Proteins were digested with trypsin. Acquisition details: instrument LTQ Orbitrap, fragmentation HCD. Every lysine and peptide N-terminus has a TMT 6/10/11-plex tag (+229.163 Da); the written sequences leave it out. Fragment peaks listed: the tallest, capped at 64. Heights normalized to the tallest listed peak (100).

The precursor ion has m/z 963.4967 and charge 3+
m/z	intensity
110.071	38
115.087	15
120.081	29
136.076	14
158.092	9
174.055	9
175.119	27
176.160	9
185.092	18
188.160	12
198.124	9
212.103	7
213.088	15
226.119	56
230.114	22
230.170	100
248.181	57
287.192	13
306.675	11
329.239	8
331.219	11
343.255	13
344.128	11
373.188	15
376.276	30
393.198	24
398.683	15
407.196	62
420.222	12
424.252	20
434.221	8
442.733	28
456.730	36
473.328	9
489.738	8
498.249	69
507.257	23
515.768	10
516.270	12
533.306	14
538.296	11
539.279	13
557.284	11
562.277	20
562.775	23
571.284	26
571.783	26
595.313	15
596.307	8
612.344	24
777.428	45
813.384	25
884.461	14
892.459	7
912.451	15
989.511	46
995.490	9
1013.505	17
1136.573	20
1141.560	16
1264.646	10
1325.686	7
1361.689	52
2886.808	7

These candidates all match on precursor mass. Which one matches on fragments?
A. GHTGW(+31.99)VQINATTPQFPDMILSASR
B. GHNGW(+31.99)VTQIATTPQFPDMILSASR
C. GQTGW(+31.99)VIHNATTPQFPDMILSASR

Answer: B, GHNGW(+31.99)VTQIATTPQFPDMILSASR. Per candidate, the matched b and y ions number 13 for A, 22 for B and 11 for C.

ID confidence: 0.90
Interpreted peaks: immonium H 110.07, immonium F 120.08, y(1)-NH3+ 158.09, y(1)+ 175.12, internal PD-CO 185.09, internal PQ-CO 198.12, internal TQ-H2O 212.10, internal PD 213.09, internal PQ 226.12, internal TQ 230.11, tag ion 230.17, b(1)+ 287.19, internal PDM 344.13, internal PQF 373.19, b(5)-NH3++ 398.68, b(5)++ 407.20, y(4)+ 420.22, b(2)+ 424.25, b(6)++ 456.73, b(7)-H2O++ 498.25, b(7)++ 507.26, y(5)+ 533.31, b(3)+ 538.30, b(8)-H2O++ 562.28, b(8)-NH3++ 562.78, b(8)++ 571.28, b(8)++ M+1 571.78, b(4)+ 595.31, y(7)+ 777.43, b(5)+ 813.38, a(6)+ 884.46, y(8)+ 892.46, b(6)+ 912.45, y(9)+ 989.51, b(7)-H2O+ 995.49, b(7)+ 1013.51, y(10)+ 1136.57, b(8)+ 1141.56, y(11)+ 1264.65, b(10)+ 1325.69, y(12)+ 1361.69